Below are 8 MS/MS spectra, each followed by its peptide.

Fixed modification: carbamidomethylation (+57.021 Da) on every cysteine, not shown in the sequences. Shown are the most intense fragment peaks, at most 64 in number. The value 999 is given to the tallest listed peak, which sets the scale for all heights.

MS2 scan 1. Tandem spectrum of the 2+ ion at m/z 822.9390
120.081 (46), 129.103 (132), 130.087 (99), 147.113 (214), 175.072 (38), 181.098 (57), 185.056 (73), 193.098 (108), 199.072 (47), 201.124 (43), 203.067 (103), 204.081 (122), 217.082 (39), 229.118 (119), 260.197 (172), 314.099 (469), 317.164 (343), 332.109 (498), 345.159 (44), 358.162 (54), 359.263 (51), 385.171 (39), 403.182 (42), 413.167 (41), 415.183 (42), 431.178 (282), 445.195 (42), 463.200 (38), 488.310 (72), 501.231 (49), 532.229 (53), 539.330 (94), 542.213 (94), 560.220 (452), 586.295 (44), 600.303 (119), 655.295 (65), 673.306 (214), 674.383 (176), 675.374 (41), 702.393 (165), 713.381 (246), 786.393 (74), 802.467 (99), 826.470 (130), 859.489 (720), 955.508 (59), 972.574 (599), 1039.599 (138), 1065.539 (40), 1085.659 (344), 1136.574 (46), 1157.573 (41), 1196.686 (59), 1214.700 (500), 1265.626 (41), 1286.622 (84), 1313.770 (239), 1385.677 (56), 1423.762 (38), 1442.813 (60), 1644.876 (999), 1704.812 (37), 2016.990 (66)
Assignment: DSEVEIIGKGEEVIK (confident, 99%)
Fragment annotation: y1-H2O (129.103); y1-NH3 (130.087); y1 (147.113); a2 (175.072); b2-H2O (185.056); int SE-H2O (199.072); int EV-CO (201.124); b2 (203.067); int SE (217.082); int EV (229.118); y2 (260.197); b3-H2O (314.099); b3 (332.109); int EVE (358.162); y3 (359.263); a4 (403.182); b4-H2O (413.167); int GEEV (415.183); b4 (431.178); int SEVE (445.195); y4 (488.310); a5 (532.229); b5-H2O (542.213); b5 (560.220); b6-H2O (655.295); b6 (673.306); b7 (786.393); y7 (802.467); y8 (859.489); y9 (972.574); y10 (1085.659); b11 (1157.573); y11-H2O (1196.686); y11 (1214.700); b12 (1286.622); y12 (1313.770); b13 (1385.677); y13 (1442.813); parent (1644.876)

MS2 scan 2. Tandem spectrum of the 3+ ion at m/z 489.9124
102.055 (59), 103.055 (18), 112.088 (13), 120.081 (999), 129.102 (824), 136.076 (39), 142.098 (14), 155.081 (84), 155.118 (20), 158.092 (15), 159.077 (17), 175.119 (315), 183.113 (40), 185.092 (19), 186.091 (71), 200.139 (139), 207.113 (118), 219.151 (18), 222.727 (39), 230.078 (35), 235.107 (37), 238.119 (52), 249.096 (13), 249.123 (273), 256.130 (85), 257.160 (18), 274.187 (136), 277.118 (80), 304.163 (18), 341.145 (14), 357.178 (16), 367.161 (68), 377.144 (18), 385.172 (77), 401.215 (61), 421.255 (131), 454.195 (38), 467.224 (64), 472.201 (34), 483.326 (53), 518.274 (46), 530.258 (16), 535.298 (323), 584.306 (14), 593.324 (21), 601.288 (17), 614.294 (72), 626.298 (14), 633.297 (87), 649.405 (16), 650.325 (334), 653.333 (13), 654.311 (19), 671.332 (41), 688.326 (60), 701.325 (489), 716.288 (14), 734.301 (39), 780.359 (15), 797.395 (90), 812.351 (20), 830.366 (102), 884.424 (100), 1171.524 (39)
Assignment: AKPGTESFDNFVR (confident, 98%)
Fragment annotation: imm. E (102.055); imm. R-NH3 (112.088); imm. F (120.081); int PG (155.081); y1-NH3 (158.092); int GT (159.077); y1 (175.119); b2-NH3 (183.113); b2 (200.139); int SF-CO (207.113); int DN (230.078); int SF (235.107); int PGT-H2O (238.119); int PGT (256.130); y2-NH3 (257.160); y2 (274.187); int FDN (377.144); int PGTE (385.172); y3 (421.255); b9++ (467.224); int PGTES (472.201); y4-NH3 (518.274); y4 (535.298); b6 (584.306); y5-NH3 (633.297); y5 (650.325); b7-NH3 (654.311); b7 (671.332); y6 (797.395); y7 (884.424)

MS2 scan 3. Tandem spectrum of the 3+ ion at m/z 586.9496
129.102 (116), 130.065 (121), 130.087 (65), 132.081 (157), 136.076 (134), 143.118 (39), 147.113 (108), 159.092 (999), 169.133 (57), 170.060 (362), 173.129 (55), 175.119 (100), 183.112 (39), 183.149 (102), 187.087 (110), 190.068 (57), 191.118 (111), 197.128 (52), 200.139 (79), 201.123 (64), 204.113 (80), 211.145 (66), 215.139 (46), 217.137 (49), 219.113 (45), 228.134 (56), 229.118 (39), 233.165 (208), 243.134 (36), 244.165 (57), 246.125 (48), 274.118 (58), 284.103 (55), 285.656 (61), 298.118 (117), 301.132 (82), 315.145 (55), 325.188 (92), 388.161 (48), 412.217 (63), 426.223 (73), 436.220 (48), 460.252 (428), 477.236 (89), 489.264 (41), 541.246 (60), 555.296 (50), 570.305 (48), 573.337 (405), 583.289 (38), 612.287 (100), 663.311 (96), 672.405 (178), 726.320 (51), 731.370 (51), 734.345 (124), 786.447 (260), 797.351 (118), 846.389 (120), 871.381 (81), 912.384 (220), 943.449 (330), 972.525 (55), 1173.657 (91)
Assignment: WQLMETVHAWSNEK (fairly confident, 90%)
Fragment annotation: y1-H2O (129.102); y1-NH3 (130.087); y1 (147.113); imm. W (159.092); y3-NH3++ (187.087); b2-NH3 (298.118); b2 (315.145); int WSN (388.161); y4 (477.236); y5 (663.311); y6 (734.345)

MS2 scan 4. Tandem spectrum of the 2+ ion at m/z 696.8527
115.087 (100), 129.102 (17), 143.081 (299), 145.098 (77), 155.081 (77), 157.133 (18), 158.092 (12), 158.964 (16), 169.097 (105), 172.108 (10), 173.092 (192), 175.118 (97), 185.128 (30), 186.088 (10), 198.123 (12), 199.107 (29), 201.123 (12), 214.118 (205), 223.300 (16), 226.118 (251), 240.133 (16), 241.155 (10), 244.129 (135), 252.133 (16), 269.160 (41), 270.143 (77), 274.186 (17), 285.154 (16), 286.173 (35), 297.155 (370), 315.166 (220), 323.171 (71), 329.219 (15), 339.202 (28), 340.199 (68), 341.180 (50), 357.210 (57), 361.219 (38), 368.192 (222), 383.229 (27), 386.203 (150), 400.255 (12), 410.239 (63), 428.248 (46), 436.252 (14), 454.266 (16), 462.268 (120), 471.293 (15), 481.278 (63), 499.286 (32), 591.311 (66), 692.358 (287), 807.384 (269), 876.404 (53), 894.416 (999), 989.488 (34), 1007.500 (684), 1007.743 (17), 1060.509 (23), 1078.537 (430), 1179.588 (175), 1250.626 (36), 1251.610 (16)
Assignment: AAATALSDTETSVR (confident, 99%)
Fragment annotation: a2 (115.087); b2 (143.081); int AT-CO (145.098); int AT-H2O (155.081); int AL-CO (157.133); y1-NH3 (158.092); int AT (173.092); y1 (175.118); int AL (185.128); int LS (201.123); b3 (214.118); int AAT-H2O (226.118); int AAT (244.129); y2 (274.186); b4-H2O (297.155); b4 (315.166); y3 (361.219); b5-H2O (368.192); b5 (386.203); y4 (462.268); a6 (471.293); b6-H2O (481.278); b6 (499.286); y5 (591.311); y6 (692.358); y7 (807.384); y8-H2O (876.404); y8 (894.416); y9-H2O (989.488); y9 (1007.500); y10 (1078.537); y11 (1179.588); y12 (1250.626)

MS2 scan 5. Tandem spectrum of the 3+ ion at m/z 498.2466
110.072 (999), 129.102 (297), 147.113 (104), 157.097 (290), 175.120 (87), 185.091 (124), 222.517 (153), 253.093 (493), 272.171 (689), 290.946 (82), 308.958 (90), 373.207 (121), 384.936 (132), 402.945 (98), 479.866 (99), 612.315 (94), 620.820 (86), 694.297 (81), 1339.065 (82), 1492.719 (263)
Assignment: HDSVDRPEREPR (fairly confident, 90%)
Fragment annotation: imm. H (110.072); y1 (175.120); b2 (253.093); y2 (272.171); y10-NH3++ (612.315); y10++ (620.820); parent (1492.719)

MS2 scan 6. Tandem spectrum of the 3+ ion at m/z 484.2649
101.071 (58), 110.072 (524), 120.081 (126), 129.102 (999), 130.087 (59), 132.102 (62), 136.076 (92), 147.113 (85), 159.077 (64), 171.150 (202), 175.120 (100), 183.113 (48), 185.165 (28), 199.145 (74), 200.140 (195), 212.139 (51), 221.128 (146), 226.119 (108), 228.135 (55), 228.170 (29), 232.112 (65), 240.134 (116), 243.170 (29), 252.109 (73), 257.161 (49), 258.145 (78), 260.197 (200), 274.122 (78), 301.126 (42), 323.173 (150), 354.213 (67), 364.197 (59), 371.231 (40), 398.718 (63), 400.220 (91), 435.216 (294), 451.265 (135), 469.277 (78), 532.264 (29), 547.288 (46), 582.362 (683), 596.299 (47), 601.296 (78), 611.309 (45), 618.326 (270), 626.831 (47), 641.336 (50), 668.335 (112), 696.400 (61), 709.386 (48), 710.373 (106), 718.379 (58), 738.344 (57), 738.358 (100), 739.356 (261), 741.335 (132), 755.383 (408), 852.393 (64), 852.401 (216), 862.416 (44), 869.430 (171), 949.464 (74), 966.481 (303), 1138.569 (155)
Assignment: KGVDFAHNPPQKL (confident, 99%)
Fragment annotation: imm. Q (101.071); imm. H (110.072); imm. F (120.081); y1 (132.102); int PQ (226.119); y2-NH3 (243.170); int HN (252.109); int QK (257.161); y2 (260.197); int PPQ (323.173); int PQK (354.213); y3-NH3 (371.231); b4 (400.220); b8++ (435.216); int PPQK (451.265); b10++ (532.264); b5 (547.288); y5 (582.362); b11++ (596.299); b6-NH3 (601.296); b6 (618.326); y6 (696.400); b7-NH3 (738.358); b7 (755.383); b8-NH3 (852.401); b8 (869.430); b9-NH3 (949.464); b9 (966.481)

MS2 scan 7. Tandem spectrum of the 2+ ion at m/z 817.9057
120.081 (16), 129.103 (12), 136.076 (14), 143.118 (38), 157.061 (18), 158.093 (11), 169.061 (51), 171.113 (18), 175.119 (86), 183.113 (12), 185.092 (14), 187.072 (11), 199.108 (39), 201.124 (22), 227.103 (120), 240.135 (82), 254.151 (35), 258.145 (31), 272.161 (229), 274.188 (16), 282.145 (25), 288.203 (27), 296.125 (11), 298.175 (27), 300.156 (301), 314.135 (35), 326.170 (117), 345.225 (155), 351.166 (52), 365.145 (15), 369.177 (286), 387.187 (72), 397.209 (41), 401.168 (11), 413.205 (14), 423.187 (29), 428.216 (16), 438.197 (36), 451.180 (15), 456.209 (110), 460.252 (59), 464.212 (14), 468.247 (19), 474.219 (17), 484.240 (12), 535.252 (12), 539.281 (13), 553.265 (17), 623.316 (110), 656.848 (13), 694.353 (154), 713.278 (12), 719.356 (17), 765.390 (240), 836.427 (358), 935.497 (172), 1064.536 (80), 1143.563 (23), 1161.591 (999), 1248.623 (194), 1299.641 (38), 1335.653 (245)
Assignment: (+42.01)-SGLSSPEVAAAYDAVR (confident, 99%)
Fragment annotation: imm. Y (136.076); int GL-CO (143.118); y1-NH3 (158.093); b2-H2O (169.061); int GL (171.113); y1 (175.119); int LS-H2O (183.113); int SP (185.092); b2 (187.072); int PE-CO (199.108); int LS (201.124); int PE (227.103); int GLS-H2O (240.135); int GLS (258.145); a3 (272.161); y2 (274.188); b3-H2O (282.145); int SPE-H2O (296.125); b3 (300.156); int SPE (314.135); int PEV (326.170); y3 (345.225); b4-H2O (369.177); b4 (387.187); int PEVA (397.209); int SSPE (401.168); int SPEV (413.205); b5-H2O (456.209); y4 (460.252); y9++ (468.247); b5 (474.219); int PEVAAA (539.281); b6-H2O (553.265); y5 (623.316); y6 (694.353); y7 (765.390); y8 (836.427); y9 (935.497); y10 (1064.536); y11 (1161.591); y12 (1248.623); y13 (1335.653)

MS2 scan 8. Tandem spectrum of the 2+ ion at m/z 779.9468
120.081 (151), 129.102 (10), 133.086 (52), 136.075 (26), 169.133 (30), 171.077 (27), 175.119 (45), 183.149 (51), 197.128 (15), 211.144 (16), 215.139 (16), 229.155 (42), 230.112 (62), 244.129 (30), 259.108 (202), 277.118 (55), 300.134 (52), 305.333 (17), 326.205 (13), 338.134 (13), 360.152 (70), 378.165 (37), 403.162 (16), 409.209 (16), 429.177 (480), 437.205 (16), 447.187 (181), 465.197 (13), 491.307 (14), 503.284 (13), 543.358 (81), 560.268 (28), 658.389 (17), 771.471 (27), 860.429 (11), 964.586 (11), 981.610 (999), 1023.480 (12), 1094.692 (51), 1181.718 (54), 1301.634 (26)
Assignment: (+42.01)-SFTSIPILDLALAR (confident, 99%)
Fragment annotation: imm. F (120.081); y1 (175.119); int IP-CO (183.149); int IP (211.144); b2-H2O (259.108); b2 (277.118); b3-H2O (360.152); b3 (378.165); a4 (437.205); b4-H2O (447.187); b4 (465.197); y9++ (491.307); y5 (543.358); b5-H2O (560.268); y6 (658.389); y7 (771.471); y9-NH3 (964.586); y9 (981.610); y10 (1094.692); y11 (1181.718)

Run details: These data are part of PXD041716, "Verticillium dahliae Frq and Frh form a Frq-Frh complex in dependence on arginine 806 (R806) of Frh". Material from Verticillium dahliae JR2 was analysed. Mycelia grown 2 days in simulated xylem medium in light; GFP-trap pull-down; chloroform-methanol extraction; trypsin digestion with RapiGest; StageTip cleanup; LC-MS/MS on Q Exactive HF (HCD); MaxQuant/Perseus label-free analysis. Proteins were proteolysed with trypsin. Instrument of acquisition: Q Exactive HF. Note that fragments of known charge are reported as if singly charged.